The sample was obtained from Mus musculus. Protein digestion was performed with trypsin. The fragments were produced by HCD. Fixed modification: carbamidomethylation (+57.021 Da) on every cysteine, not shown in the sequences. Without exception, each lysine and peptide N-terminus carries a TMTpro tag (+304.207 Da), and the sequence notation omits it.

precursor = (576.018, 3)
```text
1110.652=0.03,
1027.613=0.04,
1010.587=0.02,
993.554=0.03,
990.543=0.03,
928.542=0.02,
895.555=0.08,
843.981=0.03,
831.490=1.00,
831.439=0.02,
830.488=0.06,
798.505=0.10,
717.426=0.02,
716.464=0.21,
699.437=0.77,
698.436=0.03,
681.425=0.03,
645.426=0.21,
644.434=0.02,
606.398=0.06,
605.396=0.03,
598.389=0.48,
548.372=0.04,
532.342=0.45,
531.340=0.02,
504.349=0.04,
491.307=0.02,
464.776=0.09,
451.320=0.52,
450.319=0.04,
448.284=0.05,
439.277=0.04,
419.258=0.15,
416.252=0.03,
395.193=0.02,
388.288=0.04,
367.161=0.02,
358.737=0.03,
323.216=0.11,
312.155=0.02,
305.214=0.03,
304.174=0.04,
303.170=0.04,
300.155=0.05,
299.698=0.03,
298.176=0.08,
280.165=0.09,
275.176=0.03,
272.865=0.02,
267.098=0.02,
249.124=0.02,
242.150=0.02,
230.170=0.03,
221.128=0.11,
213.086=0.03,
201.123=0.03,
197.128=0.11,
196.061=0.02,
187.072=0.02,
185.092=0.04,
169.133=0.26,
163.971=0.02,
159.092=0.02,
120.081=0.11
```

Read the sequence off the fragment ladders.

The precursor is at m/z 576.018, its charge is 3+, and its neutral mass is 1725.032 Da.

y ladder, starting at 19.018 for water plus a proton, read from the C-terminus:
y1 451.320: +432.302 = K(+304.21)
y2 598.389: +147.069 = F
y3 699.437: +101.048 = T
y4 798.505: +99.068 = V
y5 895.555: +97.050 = P
y6 1010.587: +115.032 = D
From the final y ion to the full peptide (MH+): 715.45 = an unread stretch

For the b series, read from the N-terminus and start from a proton (1.007):
b1 419.258: +418.251 = N with the terminal +304.21
b2 532.342: +113.084 = L/I
b3 645.426: +113.084 = L/I
b4 716.464: +71.038 = A
b5 831.490: +115.026 = D
b6 928.542: +97.052 = P
b7 1027.613: +99.071 = V
Remainder from the last b ion to MH+ minus water: 680.42 = an unread stretch

The assignment is NIIADPVTFK, and calculation gives its mass as 1725.032 Da. The masses do not tell L from I, so that choice is not read from the ladders.

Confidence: very strong
Fragment annotation:
120.081	Imm-F
169.133	internal PV-CO
185.092	internal DP-CO
187.072	internal AD
197.128	internal PV
201.123	internal VT
213.086	internal DP
221.128	internal TF-CO
249.124	internal TF
280.165	internal PVT-H2O
298.176	internal PVT
299.698	y2++
300.155	internal IAD
305.214	intact tag
312.155	internal DPV
419.258	b1+
439.277	y5-H2O++
448.284	y5++
451.320	y1+
504.349	a2+
532.342	b2+
598.389	y2+
645.426	b3+
681.425	y3-H2O+
699.437	y3+
716.464	b4+
798.505	y4+
831.490	b5+
895.555	y5+
928.542	b6+
993.554	y6-NH3+
1010.587	y6+
1027.613	b7+
1110.652	b8-H2O+